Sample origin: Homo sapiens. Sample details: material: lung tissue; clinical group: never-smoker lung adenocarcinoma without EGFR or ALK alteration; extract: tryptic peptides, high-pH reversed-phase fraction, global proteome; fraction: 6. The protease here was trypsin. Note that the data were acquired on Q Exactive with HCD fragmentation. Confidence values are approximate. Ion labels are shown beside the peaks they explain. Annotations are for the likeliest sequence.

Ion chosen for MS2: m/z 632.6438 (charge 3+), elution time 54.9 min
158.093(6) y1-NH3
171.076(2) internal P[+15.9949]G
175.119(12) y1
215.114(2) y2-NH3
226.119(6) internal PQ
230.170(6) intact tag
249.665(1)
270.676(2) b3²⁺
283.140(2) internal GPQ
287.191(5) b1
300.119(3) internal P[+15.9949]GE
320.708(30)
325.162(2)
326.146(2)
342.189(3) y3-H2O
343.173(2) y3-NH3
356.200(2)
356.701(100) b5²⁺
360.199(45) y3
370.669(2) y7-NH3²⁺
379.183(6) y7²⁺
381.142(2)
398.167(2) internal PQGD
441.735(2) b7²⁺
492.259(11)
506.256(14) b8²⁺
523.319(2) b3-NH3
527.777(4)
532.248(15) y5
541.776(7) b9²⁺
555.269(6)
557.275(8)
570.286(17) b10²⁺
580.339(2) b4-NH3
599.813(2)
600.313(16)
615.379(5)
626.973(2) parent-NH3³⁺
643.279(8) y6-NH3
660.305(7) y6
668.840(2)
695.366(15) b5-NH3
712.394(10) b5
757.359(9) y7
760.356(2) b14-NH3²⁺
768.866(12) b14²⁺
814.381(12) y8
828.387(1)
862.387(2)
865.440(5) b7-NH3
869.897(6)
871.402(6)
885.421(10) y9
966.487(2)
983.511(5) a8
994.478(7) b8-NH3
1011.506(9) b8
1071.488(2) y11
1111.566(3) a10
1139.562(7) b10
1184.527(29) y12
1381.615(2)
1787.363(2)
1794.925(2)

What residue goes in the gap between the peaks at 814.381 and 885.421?
The residue mass of alanine (A) is 71.037, which matches the gap of 71.040.

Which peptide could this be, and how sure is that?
{"[+229.1629]-GPRGDP[+15.9949]GEAGPQGDQGR": "very likely"}

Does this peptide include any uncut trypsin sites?
The enzyme failed to cut after R3, giving a count of 1.

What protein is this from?
Collagen alpha-1(VI) chain (COL6A1, P12109), residues 440 to 456.